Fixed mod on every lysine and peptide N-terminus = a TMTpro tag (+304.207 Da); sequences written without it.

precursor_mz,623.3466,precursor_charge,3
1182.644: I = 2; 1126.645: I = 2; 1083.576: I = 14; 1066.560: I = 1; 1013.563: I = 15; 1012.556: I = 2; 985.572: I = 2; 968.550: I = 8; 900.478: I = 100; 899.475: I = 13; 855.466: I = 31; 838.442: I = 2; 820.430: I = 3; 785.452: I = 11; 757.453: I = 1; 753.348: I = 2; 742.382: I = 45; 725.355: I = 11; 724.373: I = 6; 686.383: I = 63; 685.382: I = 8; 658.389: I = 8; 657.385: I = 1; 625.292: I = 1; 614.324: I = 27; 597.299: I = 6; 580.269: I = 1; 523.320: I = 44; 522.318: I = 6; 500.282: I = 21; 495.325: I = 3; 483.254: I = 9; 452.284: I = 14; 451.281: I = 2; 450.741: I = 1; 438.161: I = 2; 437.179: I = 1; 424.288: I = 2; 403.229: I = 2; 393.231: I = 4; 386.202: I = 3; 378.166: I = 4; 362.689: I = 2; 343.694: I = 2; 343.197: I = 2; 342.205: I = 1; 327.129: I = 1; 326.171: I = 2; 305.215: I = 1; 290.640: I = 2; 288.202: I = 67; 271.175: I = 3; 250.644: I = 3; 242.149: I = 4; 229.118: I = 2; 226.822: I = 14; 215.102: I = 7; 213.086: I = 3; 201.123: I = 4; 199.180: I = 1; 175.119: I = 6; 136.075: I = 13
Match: FAYVDILQNPDIR [0.99]
Modifications: only the fixed ones | Theoretical neutral mass: 1867.0164 Da | Share of listed intensity explained: 89% | Cleavages seen: 12 of 12 | Neutral mass: 1867.018 Da
Explained peaks:
- 175.119: y1 +R
- 288.202: y2 +I
- 403.229: y3 +D
- 500.282: y4 +P
- 250.644: y4++
- 614.324: y5 +N
- 742.382: y6 +Q
- 855.466: y7 +L
- 968.550: y8 +I
- 1083.576: y9 +D
- 1182.644: y10 +V
- 452.284: b1 +F
- 523.320: b2 +A
- 686.383: b3 +Y
- 785.452: b4 +V
- 900.478: b5 +D
- 1013.563: b6 +I
- 1126.645: b7 +L
- 271.175: y2-NH3
- 386.202: y3-NH3
- 483.254: y4-NH3
- 597.299: y5-NH3
- 724.373: y6-H2O
- 725.355: y6-NH3
- 362.689: y6-H2O++
- 838.442: y7-NH3
- 1066.560: y9-NH3
- 424.288: a1
- 495.325: a2
- 658.389: a3
- 757.453: a4
- 985.572: a6
- 201.123: int. DI-CO
- 213.086: int. PD
- 215.102: int. VD
- 229.118: int. DI
- 242.149: int. LQ
- 326.171: int. PDI
- 327.129: int. NPD
- 342.205: int. DIL
- 378.166: int. YVD
- 136.075: imm(Y)
- 305.215: tag ion

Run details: For digestion, trypsin was used. The mass spectrometer was Orbitrap Fusion Lumos.